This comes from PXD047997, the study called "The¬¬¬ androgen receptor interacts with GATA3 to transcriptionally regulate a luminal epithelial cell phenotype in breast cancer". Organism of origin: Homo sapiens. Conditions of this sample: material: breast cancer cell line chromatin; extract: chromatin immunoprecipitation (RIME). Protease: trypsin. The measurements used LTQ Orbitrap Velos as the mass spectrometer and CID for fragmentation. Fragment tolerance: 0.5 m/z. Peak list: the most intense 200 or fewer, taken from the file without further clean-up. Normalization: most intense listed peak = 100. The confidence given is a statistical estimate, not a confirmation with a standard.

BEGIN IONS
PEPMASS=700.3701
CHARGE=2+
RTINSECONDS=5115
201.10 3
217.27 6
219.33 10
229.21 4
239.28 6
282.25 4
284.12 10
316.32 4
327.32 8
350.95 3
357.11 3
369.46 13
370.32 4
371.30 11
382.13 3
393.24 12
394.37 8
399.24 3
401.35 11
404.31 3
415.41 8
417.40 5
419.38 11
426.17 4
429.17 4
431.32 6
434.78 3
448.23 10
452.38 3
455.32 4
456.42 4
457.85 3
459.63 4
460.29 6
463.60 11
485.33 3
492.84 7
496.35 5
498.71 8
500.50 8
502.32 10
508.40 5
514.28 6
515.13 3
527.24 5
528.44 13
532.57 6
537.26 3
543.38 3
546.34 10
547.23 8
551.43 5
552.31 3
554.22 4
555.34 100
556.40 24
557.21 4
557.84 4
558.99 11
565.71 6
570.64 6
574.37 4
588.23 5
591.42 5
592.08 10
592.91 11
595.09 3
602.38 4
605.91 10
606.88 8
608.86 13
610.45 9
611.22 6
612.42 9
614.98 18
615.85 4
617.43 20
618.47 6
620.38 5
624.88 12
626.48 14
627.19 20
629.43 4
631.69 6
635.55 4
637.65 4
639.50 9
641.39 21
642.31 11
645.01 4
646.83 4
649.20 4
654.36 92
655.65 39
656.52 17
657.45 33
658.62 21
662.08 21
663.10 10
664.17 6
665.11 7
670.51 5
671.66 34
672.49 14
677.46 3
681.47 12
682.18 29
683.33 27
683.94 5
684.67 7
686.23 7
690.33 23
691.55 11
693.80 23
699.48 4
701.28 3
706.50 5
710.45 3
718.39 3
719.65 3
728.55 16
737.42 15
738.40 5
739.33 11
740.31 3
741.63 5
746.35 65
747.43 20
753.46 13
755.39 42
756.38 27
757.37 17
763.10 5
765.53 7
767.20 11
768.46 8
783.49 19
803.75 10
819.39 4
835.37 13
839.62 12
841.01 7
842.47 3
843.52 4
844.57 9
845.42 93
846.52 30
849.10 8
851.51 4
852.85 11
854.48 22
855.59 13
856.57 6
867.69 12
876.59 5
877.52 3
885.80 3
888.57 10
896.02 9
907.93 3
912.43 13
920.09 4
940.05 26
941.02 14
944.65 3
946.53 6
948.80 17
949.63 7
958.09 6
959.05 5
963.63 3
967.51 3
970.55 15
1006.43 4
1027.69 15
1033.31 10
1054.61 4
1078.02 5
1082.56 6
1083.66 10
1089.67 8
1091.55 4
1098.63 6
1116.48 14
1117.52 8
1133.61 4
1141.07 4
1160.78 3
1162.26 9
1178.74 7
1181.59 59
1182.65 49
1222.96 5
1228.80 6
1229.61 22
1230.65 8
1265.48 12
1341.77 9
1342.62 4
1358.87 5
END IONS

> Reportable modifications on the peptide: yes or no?
No.

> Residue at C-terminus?
Alanine (A).

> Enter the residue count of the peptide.
The peptide has 14 residues.

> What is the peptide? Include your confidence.
GLIDGVVEADLVEA (confidence 99%)

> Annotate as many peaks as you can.
y4 (431.32); y5 (546.34); y6 (617.43); y7 (746.35); y8 (845.42); y11 (1116.48); y12 (1229.61); b3 (284.12); b4 (399.24); b6 (555.34); b7 (654.36); b8 (783.49); b9 (854.48); b11 (1082.56); b12 (1181.59); y2-H2O (201.10); b6-H2O (537.26); a4 (371.30); a8 (755.39); b6 isotope (556.40); y6 isotope (618.47); y7 isotope (747.43); y8 isotope (846.52); b9 isotope (855.59); y11 isotope (1117.52); b12 isotope (1182.65); y12 isotope (1230.65)

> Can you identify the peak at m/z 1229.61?
The ion observed at m/z 1229.61 is y12. It represents the last 12 residues (IDGVVEADLVEA), charge 1+.